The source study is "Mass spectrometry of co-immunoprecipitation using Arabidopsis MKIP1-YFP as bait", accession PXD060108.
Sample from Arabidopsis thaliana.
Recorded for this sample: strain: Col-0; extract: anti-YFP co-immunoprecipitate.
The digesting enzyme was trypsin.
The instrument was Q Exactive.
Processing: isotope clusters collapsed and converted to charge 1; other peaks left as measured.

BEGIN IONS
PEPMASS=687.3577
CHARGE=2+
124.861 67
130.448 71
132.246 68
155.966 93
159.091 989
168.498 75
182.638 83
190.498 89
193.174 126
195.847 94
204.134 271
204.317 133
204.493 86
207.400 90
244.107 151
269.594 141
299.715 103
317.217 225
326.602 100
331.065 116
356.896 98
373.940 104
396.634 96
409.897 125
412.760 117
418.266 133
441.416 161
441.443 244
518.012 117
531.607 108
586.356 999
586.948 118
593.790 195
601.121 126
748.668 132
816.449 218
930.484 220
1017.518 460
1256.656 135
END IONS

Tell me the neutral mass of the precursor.
1372.701 Da; that is (m/z − 1.00728) times 2.

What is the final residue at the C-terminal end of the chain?
K (lysine).

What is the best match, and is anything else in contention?
LGWSNETPATIGK, 99%

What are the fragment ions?
y6 = 586.356 | immonium W = 159.091 | y10 = 1017.518 | y2 = 204.134 | y3 = 317.217 | y9 = 930.484 | y8 = 816.449 | y11-17^2 = 593.790 | int(GW) = 244.107 | y4 = 418.266

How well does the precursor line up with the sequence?
Compared with the calculated m/z (687.3566), the error amounts to +1.6 ppm.

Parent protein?
E3 ubiquitin-protein ligase KEG (KEG, Q9FY48), residues 1196 to 1208; number of other genes with the same peptide: 3.

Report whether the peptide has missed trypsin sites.
It has none.

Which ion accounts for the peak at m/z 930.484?
The peak at m/z 930.484 is assigned to y9, which represents the last 9 residues (NETPATIGK), charge 1+.